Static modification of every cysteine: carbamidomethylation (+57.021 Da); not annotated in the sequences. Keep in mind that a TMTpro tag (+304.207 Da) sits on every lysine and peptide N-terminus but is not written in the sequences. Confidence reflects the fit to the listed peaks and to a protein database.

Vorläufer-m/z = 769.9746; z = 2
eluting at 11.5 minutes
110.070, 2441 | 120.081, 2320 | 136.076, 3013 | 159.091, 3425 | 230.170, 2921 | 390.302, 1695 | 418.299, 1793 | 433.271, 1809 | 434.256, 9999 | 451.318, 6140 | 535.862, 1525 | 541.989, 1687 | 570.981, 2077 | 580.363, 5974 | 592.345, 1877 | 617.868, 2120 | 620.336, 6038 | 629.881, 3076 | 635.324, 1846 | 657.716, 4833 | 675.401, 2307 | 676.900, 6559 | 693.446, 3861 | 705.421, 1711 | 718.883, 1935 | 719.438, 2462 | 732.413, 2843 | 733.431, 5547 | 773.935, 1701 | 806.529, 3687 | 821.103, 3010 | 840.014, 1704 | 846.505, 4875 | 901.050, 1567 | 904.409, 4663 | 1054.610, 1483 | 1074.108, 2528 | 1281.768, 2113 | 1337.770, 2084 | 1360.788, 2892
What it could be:
- EWILLEK: very high
Modified residues: only the fixed ones
Elemental formula: C61[13C]14H121N11[15N]4O18
Precursor error: -1.2 ppm
Cleavages seen: 6 of 6
Protein match: Exportin-4 (XPO4, Q9C0E2)
Position in protein: 81-87
Order not shown by the fragments: none
Peak annotations:
110.070, 2441 ? | 120.081, 2320 ? | 136.076, 3013 ? | 159.091, 3425 Imm-W | 230.170, 2921 ? | 390.302, 1695 ? | 418.299, 1793 ? | 433.271, 1809 ? | 434.256, 9999 b1 | 451.318, 6140 y1 | 535.862, 1525 ? | 541.989, 1687 ? | 570.981, 2077 ? | 580.363, 5974 y2 | 592.345, 1877 a2 | 617.868, 2120 ? | 620.336, 6038 b2 | 629.881, 3076 ? | 635.324, 1846 ? | 657.716, 4833 ? | 675.401, 2307 ? | 676.900, 6559 ? | 693.446, 3861 y3 | 705.421, 1711 a3 | 718.883, 1935 ? | 719.438, 2462 ? | 732.413, 2843 ? | 733.431, 5547 ? | 773.935, 1701 ? | 806.529, 3687 y4 | 821.103, 3010 ? | 840.014, 1704 ? | 846.505, 4875 b4 | 901.050, 1567 ? | 904.409, 4663 ? | 1054.610, 1483 ? | 1074.108, 2528 ? | 1281.768, 2113 ? | 1337.770, 2084 ? | 1360.788, 2892 ?

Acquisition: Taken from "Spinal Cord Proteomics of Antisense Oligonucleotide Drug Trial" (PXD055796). The sample was taken from Homo sapiens. Experimental condition: run type: fraction series; material: spinal cord tissue; extract: high-pH reversed-phase peptide fraction; fraction: 05. Cleavage enzyme: trypsin. Acquisition: HCD on Orbitrap Astral.